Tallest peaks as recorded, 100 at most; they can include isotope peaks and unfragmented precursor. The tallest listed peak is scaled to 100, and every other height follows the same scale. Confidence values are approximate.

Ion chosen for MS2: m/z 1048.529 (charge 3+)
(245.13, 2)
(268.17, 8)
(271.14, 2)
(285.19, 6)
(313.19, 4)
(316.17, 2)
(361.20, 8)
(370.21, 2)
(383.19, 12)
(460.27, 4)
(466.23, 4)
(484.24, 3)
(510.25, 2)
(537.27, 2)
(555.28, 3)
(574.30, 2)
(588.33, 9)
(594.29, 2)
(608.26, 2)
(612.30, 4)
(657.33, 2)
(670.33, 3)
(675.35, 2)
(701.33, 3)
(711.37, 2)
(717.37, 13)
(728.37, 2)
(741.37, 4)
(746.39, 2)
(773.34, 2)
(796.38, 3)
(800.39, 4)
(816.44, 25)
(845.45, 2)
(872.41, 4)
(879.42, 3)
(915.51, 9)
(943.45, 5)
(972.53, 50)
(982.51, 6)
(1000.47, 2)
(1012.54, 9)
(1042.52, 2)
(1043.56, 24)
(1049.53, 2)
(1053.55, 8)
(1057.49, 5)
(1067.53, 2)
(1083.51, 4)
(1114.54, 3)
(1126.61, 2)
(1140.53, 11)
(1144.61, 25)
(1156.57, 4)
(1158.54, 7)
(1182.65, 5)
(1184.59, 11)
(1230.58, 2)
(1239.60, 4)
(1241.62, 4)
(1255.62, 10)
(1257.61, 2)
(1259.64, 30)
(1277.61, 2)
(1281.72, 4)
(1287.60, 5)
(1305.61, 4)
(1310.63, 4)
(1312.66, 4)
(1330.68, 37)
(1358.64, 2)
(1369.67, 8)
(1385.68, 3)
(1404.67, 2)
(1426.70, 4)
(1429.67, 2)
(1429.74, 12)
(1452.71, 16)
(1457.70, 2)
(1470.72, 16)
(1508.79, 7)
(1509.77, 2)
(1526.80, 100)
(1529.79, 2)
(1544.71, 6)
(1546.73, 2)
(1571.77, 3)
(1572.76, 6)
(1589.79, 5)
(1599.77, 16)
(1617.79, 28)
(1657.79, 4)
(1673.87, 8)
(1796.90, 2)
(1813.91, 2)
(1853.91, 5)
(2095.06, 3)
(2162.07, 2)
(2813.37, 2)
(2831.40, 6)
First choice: AAAVGGFTAVHAMANTFPVADTAGVVEQVWR
Probability correct: 99%
PTMs: none
Calculated mass: 3142.5658 Da
Bond coverage: 25 of 30
From protein: Dihydroorotase (pyrC, A0ABY3ZA97)
Residues: 77-107
Protein's organism: Streptomyces rimosus
Measured neutral mass: 3142.565 Da
Order taken from the database: A1-V4, G6-F7, W30-R31
What each peak is: y14 (1526.80), y8 (972.53), y12 (1330.68), y11 (1259.64), b17 (1617.79), y6 (816.44), y10 (1144.61), y9 (1043.56), b17-H2O (1599.77), b16-H2O (1452.71), b16 (1470.72), y5 (717.37), y13 (1429.74), PVAD internal (383.19), b13 (1184.59), b14 (1255.62), y4 (588.33), y7 (915.51), PVA internal (268.17), b15 (1369.67), y2 (361.20), b12 (1053.55), y15 (1673.87), y14-H2O (1508.79), a4 (285.19), b11 (982.51), y27 (2831.40), a17 (1589.79), b4 (313.19), b17-H2O++ (800.39), y12-H2O (1312.66), y3 (460.27), y11-H2O (1241.62), PVADTA internal (555.28), PVADT internal (484.24), b9-H2O (728.37), b10 (845.45), y27-H2O (2813.37), b19 (1813.91), b8-H2O (657.33), y20 (2162.07), b5 (370.21), b8 (675.35), y14-NH3 (1509.77), y10-H2O (1126.61), b7 (574.30), b9 (746.39), FP internal (245.13)

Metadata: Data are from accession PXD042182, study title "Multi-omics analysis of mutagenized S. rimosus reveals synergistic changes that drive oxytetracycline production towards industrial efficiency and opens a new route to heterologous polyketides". The sample is from Streptomyces rimosus subsp. rimosus. Sample conditions: material: cells. The peptides come from proteins digested with trypsin. The mass spectrometer used for acquisition was Q Exactive HF. Fragments with a clear isotope pattern were recalculated as singly charged ions.